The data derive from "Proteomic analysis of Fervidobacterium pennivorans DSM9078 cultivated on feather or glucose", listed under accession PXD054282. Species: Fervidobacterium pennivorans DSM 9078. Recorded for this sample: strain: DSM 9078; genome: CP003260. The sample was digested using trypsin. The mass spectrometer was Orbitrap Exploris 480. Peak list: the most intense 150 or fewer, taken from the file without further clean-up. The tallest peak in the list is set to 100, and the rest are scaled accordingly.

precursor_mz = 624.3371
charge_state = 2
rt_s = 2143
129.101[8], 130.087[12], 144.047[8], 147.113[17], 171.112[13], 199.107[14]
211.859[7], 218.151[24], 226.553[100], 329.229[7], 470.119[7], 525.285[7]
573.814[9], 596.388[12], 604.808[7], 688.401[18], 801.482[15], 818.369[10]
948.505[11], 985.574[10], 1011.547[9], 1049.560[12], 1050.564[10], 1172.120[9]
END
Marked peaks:
  129.101 y1-H2O
  130.087 y1-NH3
  147.113 y1
  171.112 a2
  199.107 b2
  218.151 y2
  525.285 y10++
  573.814 y11++
  688.401 y7
  801.482 y8
  818.369 b8
  948.505 y9
  1049.560 y10
  1050.564 y10 13C
Suggested sequence: TPTM(ox)LSGNVIAK
Reliability: confident, 99%
Mods: oxidation on M4; Elemental formula: C53H94N14O18S; Theoretical neutral mass: 1246.6591 Da; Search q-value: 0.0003; Source protein: Glycoside hydrolase family 13 (Ferpe_1722, H9UE35); Position in protein: 428-439; Organism: Fervidobacterium pennivorans; Observed mass: 1246.660 Da; Order not fixed by the main ion series: S6-N8, V9-I10